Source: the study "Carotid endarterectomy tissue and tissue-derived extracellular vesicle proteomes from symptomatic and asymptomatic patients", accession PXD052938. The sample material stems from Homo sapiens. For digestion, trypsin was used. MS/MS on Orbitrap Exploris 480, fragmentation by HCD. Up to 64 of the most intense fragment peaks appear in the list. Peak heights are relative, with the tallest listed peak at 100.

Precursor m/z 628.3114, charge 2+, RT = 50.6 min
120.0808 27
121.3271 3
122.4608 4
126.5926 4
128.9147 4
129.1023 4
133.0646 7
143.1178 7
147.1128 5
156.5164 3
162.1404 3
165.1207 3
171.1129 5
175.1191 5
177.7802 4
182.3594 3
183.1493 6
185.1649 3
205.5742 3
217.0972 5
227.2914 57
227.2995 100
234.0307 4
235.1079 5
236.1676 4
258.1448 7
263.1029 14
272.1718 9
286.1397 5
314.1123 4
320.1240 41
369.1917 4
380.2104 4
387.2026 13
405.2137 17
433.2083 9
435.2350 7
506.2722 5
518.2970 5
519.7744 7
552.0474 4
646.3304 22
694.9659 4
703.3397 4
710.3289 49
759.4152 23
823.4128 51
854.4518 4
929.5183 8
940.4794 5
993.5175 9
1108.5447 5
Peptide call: FDGILGM[+15.9949]AYPR
Certainty: 99%
Modifications: oxidation on M7 | Theoretical neutral mass: 1254.6067 Da | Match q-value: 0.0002 | Organism: Homo sapiens | Residues the ladder does not order: G6-M7
Matched peaks: y7 at 823.41, y6 at 710.33, b3 at 320.12, F immonium at 120.08, y7-CH4SO at 759.42, y6-CH4SO at 646.33, a4 at 405.21, b2 at 263.10, b4 at 433.21, y9 at 993.52, y2 at 272.17, y9-CH4SO at 929.52, y3 at 435.24, y10 at 1108.54, y1 at 175.12, y4 at 506.27, internal-DGI at 286.14, a2 at 235.11